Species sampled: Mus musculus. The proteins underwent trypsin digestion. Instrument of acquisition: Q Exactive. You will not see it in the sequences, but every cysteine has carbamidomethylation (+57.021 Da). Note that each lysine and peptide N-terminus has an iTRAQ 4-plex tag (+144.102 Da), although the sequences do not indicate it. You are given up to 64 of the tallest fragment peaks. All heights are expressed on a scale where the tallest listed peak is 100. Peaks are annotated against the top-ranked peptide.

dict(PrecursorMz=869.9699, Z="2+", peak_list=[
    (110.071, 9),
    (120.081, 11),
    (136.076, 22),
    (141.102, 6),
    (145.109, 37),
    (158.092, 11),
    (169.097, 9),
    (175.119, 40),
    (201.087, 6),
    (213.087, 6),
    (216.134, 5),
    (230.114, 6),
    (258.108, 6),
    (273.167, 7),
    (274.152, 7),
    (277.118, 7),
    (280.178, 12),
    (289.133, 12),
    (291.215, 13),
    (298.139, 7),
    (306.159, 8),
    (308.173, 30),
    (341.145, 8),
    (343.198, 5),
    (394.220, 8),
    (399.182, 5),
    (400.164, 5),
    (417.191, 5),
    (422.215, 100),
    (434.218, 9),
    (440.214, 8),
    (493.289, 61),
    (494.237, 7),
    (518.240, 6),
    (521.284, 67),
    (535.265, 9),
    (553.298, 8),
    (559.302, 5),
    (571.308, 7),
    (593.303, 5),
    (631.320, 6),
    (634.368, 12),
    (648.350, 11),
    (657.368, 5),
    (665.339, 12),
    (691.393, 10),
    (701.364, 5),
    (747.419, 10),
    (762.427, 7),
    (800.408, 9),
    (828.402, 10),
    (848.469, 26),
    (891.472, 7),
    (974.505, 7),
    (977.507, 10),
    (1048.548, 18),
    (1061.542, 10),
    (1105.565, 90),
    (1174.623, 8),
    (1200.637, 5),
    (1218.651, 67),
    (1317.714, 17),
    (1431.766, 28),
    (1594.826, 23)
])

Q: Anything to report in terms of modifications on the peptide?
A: Nope.

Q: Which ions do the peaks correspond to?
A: 175.119 = y1; 306.159 = y2; 434.218 = y3; 535.265 = y4; 648.350 = y5; 747.419 = y6; 848.469 = y7; 977.507 = y8; 1048.548 = y9; 1105.565 = y10; 1218.651 = y11; 1317.714 = y12; 1431.766 = y13; 308.173 = b1; 422.215 = b2; 521.284 = b3; 634.368 = b4; 691.393 = b5; 762.427 = b6; 891.472 = b7; 158.092 = y1-NH3; 289.133 = y2-NH3; 417.191 = y3-NH3; 518.240 = y4-NH3; 631.320 = y5-NH3; 1200.637 = y11-H2O; 974.505 = b8-H2O; 280.178 = a1; 394.220 = a2; 493.289 = a3; 201.087 = internal AE; 230.114 = internal TQ; 258.108 = internal GAE; 343.198 = internal LTQ; 136.076 = immonium Y; 145.109 = tag ion

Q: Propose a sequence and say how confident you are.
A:
- YNVLGAETVLTQMR [almost certain]

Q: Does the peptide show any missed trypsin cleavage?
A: No, none.

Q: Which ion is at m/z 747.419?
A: m/z 747.419 represents y6, namely the last 6 residues (VLTQMR), charge 1+.

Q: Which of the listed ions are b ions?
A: b1, b2, b3, b4, b5, b6 and b7.

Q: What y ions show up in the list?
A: y1, y2, y3, y4, y5, y6, y7, y8, y9, y10, y11, y12 and y13.